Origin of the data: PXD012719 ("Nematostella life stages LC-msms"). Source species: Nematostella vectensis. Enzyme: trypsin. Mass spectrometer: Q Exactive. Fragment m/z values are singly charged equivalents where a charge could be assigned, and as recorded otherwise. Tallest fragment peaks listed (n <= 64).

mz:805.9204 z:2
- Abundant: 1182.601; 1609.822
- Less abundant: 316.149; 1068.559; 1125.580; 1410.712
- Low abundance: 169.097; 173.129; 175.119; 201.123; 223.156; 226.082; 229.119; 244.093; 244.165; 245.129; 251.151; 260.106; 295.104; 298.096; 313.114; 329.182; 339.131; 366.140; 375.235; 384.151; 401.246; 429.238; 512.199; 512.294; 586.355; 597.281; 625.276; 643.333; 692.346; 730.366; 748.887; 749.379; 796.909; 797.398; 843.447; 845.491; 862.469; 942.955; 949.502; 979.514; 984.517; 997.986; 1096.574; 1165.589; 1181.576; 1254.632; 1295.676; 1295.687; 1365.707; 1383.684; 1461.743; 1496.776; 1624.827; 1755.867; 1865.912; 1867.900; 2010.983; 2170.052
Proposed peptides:
#1 TVDIGGPQLSMHSIR (secure, 99%)
PTMs: none; Elemental formula: C68H115N21O22S; Precursor mass error: +1.0 ppm; Explained intensity: 46%; Bond coverage: 11 of 14; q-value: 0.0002; Protein: Aspartyl aminopeptidase (NEMVEDRAFT_v1g238321, A7RHL4); Protein's organism: Nematostella vectensis; Measured neutral mass: 1609.826 Da; Residues whose order the peaks leave open: T1-V2, P7-Q8, S13-I14
Marked peaks:
a2 173.13
y1 175.12
b2 201.12
internal-DI 229.12
b3 316.15
internal-QLS 329.18
y3 375.24
b4 429.24
y4 512.29
y5 643.33
y6 730.37
prec-H2O²⁺ 796.91
prec-NH3²⁺ 797.40
y7 843.45
y9 1068.56
y10 1125.58
y11 1182.60
y12 1295.69
y13 1410.71